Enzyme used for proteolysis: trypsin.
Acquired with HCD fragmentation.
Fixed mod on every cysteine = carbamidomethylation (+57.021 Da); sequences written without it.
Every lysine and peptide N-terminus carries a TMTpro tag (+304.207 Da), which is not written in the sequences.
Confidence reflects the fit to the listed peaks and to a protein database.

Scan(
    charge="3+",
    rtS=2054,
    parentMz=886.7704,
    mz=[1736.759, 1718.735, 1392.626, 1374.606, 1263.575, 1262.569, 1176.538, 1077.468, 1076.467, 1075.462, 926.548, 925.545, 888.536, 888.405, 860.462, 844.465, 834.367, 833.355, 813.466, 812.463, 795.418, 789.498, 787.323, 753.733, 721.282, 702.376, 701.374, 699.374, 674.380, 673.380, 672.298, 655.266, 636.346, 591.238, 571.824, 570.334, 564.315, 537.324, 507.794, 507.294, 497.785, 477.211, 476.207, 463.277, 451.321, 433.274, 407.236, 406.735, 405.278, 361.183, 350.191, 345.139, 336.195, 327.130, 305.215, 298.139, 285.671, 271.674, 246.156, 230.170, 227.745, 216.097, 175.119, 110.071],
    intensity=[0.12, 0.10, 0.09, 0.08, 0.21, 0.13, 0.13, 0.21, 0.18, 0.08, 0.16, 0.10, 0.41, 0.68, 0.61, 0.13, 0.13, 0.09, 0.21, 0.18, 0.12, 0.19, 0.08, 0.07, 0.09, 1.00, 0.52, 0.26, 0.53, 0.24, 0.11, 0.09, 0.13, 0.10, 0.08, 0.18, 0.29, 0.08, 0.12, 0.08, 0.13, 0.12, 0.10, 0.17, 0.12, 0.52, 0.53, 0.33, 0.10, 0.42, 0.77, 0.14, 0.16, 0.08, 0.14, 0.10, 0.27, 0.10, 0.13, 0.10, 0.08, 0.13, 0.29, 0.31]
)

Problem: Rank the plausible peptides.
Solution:
1. QHELLSQEQSVNQLEDDGER, probability 99%

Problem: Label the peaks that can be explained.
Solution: b(3)++ at 350.19, b(1) at 433.27, y(3) at 361.18, b(4)++ at 406.74, imm(H) at 110.07, y(1) at 175.12, b(2)++ at 285.67, b(3) at 699.37, b(4) at 812.46, b(2) at 570.33, b(5)++ at 463.28, cleaved tag at 305.22, internal SQE at 345.14, b(6)-H2O++ at 497.79, y(4) at 476.21, y(5) at 591.24, a(1) at 405.28, b(5) at 925.55, y(7) at 833.36, internal SQE-H2O at 327.13, y(9) at 1075.46